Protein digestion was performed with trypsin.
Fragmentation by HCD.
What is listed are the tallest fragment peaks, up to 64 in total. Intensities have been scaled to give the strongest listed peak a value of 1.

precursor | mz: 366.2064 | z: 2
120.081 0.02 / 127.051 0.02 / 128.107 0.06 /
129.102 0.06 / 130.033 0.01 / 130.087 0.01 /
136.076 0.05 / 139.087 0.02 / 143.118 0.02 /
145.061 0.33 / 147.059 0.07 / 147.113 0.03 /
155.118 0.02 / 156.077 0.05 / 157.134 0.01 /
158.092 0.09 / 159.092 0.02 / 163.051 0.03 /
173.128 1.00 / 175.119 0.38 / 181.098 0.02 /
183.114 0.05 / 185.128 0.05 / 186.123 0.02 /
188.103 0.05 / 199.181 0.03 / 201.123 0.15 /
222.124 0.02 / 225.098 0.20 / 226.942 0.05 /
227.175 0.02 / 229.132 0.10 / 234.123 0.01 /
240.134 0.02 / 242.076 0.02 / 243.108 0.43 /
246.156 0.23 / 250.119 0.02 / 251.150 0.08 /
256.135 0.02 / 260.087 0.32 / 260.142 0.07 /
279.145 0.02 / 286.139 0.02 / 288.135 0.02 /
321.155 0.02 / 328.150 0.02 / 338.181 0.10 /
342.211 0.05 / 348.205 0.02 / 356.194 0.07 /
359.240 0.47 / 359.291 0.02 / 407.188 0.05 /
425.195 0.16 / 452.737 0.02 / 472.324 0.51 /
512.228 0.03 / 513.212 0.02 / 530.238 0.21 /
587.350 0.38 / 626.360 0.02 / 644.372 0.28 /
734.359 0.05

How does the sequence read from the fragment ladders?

Taking the precursor at m/z 366.2064 with its charge of 2+, we get a neutral mass of 730.398 Da.

y-ion ladder, read starting at the C-terminus, from H2O plus a proton (19.018):
y1 175.119: +156.101 = R
y2 246.156: +71.037 = A
y3 359.240: +113.084 = L/I
y4 472.324: +113.084 = L/I
y5 587.350: +115.026 = D
y6 644.372: +57.022 = G
Last y ion to whole peptide (MH+): 87.03 = S

The b-ion series, read from the N-terminus, with a start of 1.007 (one proton):
b2 145.061: +144.054 = a gap that could be G + S
b3 260.087: +115.026 = D

Result: SGDLLAR, 730.397 Da (calculated). Telling L from I takes more than these masses.

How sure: 99%
Annotated peaks: y1 at 175.119, y2 at 246.156, y3 at 359.240, y4 at 472.324, y5 at 587.350, y6 at 644.372, b2 at 145.061, b3 at 260.087, y1-17 at 158.092, y2-17 at 229.132, y3-17 at 342.211, y6-18 at 626.360, b2-18 at 127.051, b3-18 at 242.076, int(LA-28) at 157.134, int(LA) at 185.128, int(LL-28) at 199.181, int(LL) at 227.175, int(GDL) at 286.139